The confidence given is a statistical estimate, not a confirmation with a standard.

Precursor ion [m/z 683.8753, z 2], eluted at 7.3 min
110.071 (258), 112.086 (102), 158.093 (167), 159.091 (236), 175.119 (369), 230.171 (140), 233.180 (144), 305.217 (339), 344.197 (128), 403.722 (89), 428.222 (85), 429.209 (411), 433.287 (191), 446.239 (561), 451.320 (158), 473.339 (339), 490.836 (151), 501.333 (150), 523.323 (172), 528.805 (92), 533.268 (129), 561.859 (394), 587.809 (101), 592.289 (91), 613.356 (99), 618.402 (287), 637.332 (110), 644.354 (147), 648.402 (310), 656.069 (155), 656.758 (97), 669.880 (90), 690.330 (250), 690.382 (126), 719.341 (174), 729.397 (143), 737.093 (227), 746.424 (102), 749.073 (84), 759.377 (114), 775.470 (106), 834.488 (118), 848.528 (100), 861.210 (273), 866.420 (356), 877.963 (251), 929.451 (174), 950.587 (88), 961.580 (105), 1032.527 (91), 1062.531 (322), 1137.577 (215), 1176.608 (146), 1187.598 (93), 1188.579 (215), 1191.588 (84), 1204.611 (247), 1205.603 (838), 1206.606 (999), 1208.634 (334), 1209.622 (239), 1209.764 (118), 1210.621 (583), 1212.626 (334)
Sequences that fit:
1. (+304.21)-PVFWSPSSR (almost certain, 99%)
Mods: a TMTpro tag on the N-terminus
Chemical formula: C58[13C]7H96N14[15N]2O16
Monoisotopic mass: 1365.7366 Da
Explained intensity: 28%
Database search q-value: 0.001
Protein match: Isoleucine--tRNA ligase, mitochondrial (IARS2, Q9NSE4)
Assignments: 446.239 = y4, 429.209 = y4-NH3, 175.119 = y1, 866.420 = y7, 305.217 = intact tag, 473.339 = a2, 648.402 = b3, 159.091 = imm(W), 719.341 = y6, 158.093 = y1-NH3, 501.333 = b2, 533.268 = y5, 834.488 = b4, 112.086 = imm(R-NH3), 428.222 = y4-H2O

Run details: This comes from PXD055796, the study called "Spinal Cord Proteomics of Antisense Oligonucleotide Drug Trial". The biological source of the sample is Homo sapiens. Sample conditions: run type: fraction series; material: spinal cord tissue; extract: high-pH reversed-phase peptide fraction; fraction: 24. The protease here was trypsin. Setup: Orbitrap Astral, HCD.